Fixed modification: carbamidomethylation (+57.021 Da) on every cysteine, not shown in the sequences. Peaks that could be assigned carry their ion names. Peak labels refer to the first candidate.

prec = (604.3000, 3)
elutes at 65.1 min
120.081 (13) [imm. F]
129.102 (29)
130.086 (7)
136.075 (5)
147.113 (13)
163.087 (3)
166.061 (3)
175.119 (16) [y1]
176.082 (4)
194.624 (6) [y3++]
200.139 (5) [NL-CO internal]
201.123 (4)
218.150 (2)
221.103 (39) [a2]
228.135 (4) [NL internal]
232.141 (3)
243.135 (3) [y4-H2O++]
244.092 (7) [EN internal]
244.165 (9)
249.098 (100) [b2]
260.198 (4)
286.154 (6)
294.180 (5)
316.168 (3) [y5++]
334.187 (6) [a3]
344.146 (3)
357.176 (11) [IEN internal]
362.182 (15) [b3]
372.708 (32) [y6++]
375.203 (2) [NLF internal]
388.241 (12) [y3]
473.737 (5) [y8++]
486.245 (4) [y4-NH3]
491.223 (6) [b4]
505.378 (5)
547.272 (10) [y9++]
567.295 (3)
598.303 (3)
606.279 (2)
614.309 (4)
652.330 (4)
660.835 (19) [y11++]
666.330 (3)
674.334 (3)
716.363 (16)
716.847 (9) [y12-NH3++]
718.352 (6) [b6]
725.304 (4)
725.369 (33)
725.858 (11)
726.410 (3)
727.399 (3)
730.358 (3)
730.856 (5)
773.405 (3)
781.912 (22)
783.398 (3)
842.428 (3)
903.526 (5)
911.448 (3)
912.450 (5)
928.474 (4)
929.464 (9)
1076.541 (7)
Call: [Gln->pyro-Glu]-QHIENLFSDLQDGRR - very strong
Mods: cyclisation to pyroglutamate on the N-terminus | Error: +1.3 ppm | Backbone bonds with an ion: 9 of 14 | Source protein: Dystrophin (DMD, P11532) | Organism: Homo sapiens | Residues the ladder does not order: Q1-H2, N5-L6, S8-D9, Q11-D12, G13-R14

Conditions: Source organism: Homo sapiens. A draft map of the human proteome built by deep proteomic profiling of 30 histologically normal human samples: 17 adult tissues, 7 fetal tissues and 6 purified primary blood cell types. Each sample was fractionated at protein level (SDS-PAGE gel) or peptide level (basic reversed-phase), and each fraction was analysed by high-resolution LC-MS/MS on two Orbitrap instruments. Experimental condition: clinical group: histologically normal; time: fetal; material: gut; extract: basic reversed-phase peptide fractionation; method: basic reversed-phase fractionation, LTQ Orbitrap Elite; fraction: 22. Digestion of the proteins employed trypsin. The fragments were produced by HCD.